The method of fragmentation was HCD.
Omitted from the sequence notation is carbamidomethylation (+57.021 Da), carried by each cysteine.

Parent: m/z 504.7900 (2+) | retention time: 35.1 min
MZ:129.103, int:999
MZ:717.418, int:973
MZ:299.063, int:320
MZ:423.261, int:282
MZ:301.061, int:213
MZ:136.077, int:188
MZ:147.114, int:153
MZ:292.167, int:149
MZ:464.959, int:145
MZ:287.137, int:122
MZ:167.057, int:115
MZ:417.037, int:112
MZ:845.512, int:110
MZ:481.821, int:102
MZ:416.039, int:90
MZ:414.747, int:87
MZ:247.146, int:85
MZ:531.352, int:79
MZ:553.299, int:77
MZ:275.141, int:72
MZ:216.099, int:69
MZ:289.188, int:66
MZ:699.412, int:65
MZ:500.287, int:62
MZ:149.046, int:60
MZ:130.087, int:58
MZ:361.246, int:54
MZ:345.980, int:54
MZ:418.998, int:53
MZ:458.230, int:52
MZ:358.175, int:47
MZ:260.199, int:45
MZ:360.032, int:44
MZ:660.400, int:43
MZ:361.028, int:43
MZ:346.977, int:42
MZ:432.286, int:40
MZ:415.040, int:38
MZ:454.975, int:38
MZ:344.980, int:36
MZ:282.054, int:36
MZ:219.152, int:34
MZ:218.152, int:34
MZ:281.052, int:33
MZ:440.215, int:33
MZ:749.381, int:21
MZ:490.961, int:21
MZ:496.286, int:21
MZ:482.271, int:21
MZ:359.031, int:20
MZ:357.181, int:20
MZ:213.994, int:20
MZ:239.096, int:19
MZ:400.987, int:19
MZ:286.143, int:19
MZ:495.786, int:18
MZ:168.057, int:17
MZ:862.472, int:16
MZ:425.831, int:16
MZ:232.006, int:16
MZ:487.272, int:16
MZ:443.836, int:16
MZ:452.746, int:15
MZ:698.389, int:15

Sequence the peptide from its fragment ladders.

Charge 2+ and m/z 504.7900 put the neutral mass of the precursor at 1007.565 Da.

y ladder as read from the C-terminus, with water plus a proton (19.018) as the base:
y1 147.114: +128.096 = K
y2 260.199: +113.085 = L/I
y3 361.246: +101.047 = T
y4 432.286: +71.040 = A
y5 531.352: +99.066 = V
y6 660.400: +129.048 = E
y7 717.418: +57.018 = G
y8 845.512: +128.094 = K
From the last y ion up to MH+: 163.06 = Y

Reading from the N-terminal end, the b series starts at a proton (1.007):
b2 292.167: +291.160 = possibly K + Y
b(n) 749.381: +457.214 = an unresolved gap
b(n) 862.472: +113.091 = L/I
Difference between MH+ less water and the last b ion: 128.09 = K

YKGEVATLK matches; calculated mass 1007.565 Da. The mass differences alone cannot distinguish L from I.

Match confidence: 90%
Matched peaks:
147.114,y1
260.199,y2
361.246,y3
432.286,y4
531.352,y5
660.400,y6
717.418,y7
845.512,y8
423.261,y8^2
292.167,b2
749.381,b7
862.472,b8
129.103,y1-H2O
130.087,y1-NH3
699.412,y7-H2O
414.747,y8-NH3^2
275.141,b2-NH3
495.786,precursor-H2O^2
286.143,internal GEV
357.181,internal GEVA
136.077,immonium Y
496.286,precursor-H2O^2 iso1